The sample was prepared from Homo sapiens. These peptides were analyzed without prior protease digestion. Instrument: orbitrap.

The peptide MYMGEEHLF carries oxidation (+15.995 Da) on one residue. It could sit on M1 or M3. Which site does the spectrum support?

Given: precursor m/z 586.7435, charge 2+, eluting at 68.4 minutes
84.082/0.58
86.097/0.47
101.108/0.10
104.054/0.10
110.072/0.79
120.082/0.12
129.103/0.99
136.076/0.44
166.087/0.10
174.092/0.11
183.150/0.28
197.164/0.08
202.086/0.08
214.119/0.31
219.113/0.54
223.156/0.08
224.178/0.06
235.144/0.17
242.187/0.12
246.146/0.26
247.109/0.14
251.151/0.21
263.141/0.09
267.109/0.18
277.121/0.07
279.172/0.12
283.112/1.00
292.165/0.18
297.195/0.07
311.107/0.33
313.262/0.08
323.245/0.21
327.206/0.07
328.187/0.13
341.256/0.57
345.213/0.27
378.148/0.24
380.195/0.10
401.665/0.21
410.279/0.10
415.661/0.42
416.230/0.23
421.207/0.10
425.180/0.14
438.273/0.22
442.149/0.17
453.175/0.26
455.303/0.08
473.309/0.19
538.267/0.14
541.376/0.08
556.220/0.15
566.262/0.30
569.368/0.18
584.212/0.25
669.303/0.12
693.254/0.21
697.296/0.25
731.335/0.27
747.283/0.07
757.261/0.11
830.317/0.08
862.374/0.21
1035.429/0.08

b2 at 311.107 and y7 at 862.374 can be matched with the modification on M1, but not with it on M3. The modified residue is M1: M(+15.99)YMGEEHLF.

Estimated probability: 99%
Peaks accounted for: immonium L/I (86.097); immonium M (104.054); immonium H (110.072); immonium F (120.082); immonium Y (136.076); y1 (166.087); b2-CH4SO (247.109); y2 (279.172); a2 (283.112); b2 (311.107); b3-CH4SO (378.148); int EHL (380.195); y3 (416.230); b3 (442.149); int GEEH (453.175); b6-CH4SO (693.254); y6 (731.335); b6 (757.261); b7-CH4SO (830.317); y7 (862.374)